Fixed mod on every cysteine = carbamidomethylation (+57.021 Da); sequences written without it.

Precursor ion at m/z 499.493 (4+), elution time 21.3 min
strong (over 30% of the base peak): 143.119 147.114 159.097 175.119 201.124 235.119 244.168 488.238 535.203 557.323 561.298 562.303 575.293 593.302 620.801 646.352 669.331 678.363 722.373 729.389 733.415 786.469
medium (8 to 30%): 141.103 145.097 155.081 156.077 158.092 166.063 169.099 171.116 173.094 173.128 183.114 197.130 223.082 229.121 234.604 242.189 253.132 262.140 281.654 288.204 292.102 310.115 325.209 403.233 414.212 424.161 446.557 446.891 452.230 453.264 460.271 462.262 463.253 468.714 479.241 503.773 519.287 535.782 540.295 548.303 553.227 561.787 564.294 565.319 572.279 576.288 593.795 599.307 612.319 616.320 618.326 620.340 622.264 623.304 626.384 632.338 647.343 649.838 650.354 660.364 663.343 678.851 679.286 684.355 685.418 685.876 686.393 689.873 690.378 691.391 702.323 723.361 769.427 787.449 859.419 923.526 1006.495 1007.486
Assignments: 175.119 is y1; 460.271 is y3; 557.323 is y4; 685.418 is y5; 786.469 is y6; 923.526 is y7; 462.262 is y7^2; 535.782 is y8^2; 593.302 is y9^2; 649.838 is y10^2; 166.063 is b1; 223.082 is b2; 310.115 is b3; 158.092 is y1-NH3; 540.295 is y4-NH3; 769.427 is y6-NH3; 453.264 is y7-H2O^2; 561.298 is y9-CH4SO^2; 669.331 is y11-H2O^2; 292.102 is b3-H2O; 535.203 is b5-H2O
Assignment: [Formyl]-HGSWGSGLDM[Oxidation]HTKPWVR
Assignment confidence: 0.90
Matched intensity: 27% | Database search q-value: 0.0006 | Protein: Betaine--homocysteine S-methyltransferase 1 (BHMT, Q93088) | Protein positions: 328-344 | Measured neutral mass: 1993.943 Da

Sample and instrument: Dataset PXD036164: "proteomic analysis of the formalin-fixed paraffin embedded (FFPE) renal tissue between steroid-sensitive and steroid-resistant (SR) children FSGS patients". The origin of the sample is Homo sapiens. Recorded for this sample: material: kidney biopsy, formalin-fixed paraffin-embedded; clinical group: focal segmental glomerulosclerosis (children). Digestion was done with trypsin. These are HCD spectra acquired on Q Exactive HF.